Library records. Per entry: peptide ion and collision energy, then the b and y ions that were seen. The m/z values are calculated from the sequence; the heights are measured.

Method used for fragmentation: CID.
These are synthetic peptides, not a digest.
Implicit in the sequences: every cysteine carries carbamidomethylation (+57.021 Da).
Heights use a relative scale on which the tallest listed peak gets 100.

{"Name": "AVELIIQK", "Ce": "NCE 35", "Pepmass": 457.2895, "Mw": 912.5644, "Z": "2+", "mz": [147.113,171.113,251.173,275.171,300.155,372.237,388.255,413.239,421.771,501.340,526.324,614.424,639.408,743.466,767.466,842.535], "h": [2.88,24.46,0.28,4.23,10.10,9.09,13.79,10.53,2.39,13.67,15.33,26.98,7.81,100.00,11.55,0.38], "label": ["y1","b2","y4^2","y2","b3","y6^2","y3","b4","y7^2","y4","b5","y5","b6","y6","b7","y7"]}

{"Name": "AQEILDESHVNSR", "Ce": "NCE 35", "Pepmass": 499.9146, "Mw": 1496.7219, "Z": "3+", "mz": [175.119,200.103,238.135,262.151,306.664,329.146,350.180,376.194,414.702,442.230,472.215,475.262,512.241,528.757,555.314,561.775,585.299,612.321,618.796,649.820,670.341,699.353,713.850,799.383,828.396,886.415,943.423,1023.474,1056.507], "h": [0.08,9.08,0.03,0.11,0.34,4.02,1.42,0.69,2.93,2.17,6.54,0.72,0.11,9.96,0.81,0.07,21.50,0.32,0.02,100.00,0.57,0.46,0.40,0.21,0.33,0.08,0.27,0.01,0.09], "label": ["y1","b2","y4^2","y2","y5^2","b3","y6^2","y3","y7^2","b4","y8^2","y4","b9^2","y9^2","b5","b10^2","y10^2","y5","b11^2","y11^2","b6","y6","y12^2","b7","y7","b8","y8","b9","y9"]}

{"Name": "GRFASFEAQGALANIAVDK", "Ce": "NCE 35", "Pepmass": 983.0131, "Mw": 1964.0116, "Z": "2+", "mz": [361.198,361.208,432.235,432.245,486.280,519.267,526.251,545.329,550.309,561.770,618.312,650.349,653.831,659.372,666.336,710.852,730.409,767.394,767.399,795.378,802.913,802.918,843.493,852.447,866.416,876.452,909.960,914.531,954.502,971.552,994.474,1051.496,1099.611,1122.533,1170.648,1235.617,1299.690,1306.654,1420.697,1446.759,1533.781,1533.791,1604.818,1604.828,1703.886,1751.896,1818.913], "h": [15.36,15.36,33.11,33.11,2.78,7.10,3.46,14.72,2.14,5.92,6.54,4.56,9.22,23.17,15.25,16.46,32.30,39.40,39.40,59.86,11.40,11.40,23.33,16.03,32.57,6.87,48.07,13.39,100.00,18.36,31.96,16.30,10.30,43.68,36.91,55.08,10.99,54.20,42.87,5.21,58.98,58.98,47.95,47.95,36.55,3.34,21.90], "label": ["b3","y3","b4","y4","y10^2","b5","b10^2","y5","y11^2","b11^2","b12^2","y13^2","b13^2","y6","b6","b14^2","y7","b15^2","y15^2","b7","b16^2","y16^2","y8","b17^2","b8","y17^2","b18^2","y9","y18^2","y10","b9","b10","y11","b11","y12","b12","y13","b13","b14","y14","b15","y15","b16","y16","b17","y17","b18"]}

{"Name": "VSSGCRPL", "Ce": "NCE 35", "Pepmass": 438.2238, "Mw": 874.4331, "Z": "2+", "mz": [187.108,229.155,273.147,274.140,301.658,331.161,345.174,372.677,385.256,388.690,491.192,545.286,602.308,647.293,689.340,744.346,776.372], "h": [31.69,7.97,1.96,1.06,0.18,2.46,34.59,2.64,8.24,14.26,2.29,11.26,19.90,9.58,100.00,0.12,18.09], "label": ["b2","y2","y4^2","b3","y5^2","b4","y6^2","b7^2","y3","y7^2","b5","y4","y5","b6","y6","b7","y7"]}

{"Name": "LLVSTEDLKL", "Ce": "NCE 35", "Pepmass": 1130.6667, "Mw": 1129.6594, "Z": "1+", "mz": [326.244,373.281,413.276,488.308,514.324,617.350,643.366,718.398,758.393,805.430,871.477,904.499,999.572,1017.583], "h": [2.76,5.08,5.00,11.23,9.17,9.71,10.14,16.20,100.00,37.13,76.71,24.71,37.57,33.11], "label": ["b3","y3","b4","y4","b5","y5","b6","y6","b7","y7","b8","y8","b9","y9"]}

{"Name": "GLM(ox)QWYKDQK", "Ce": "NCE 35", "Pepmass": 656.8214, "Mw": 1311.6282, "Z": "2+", "mz": [275.171,318.148,341.182,390.198,434.222,446.207,462.226,498.251,518.293,519.739,571.769,583.769,628.311,632.286,681.357,795.349,867.436,923.444,995.495,1038.471,1142.530,1166.530], "h": [27.98,3.93,0.24,13.29,1.46,3.12,1.77,1.52,21.07,9.25,49.85,4.90,10.74,11.79,22.80,11.83,22.75,2.16,11.59,100.00,2.96,14.39], "label": ["y2","b3","y5^2","y3","y6^2","b4","b7^2","y7^2","y4","b8^2","y8^2","b9^2","y9^2","b5","y5","b6","y6","b7","y7","b8","y8","b9"]}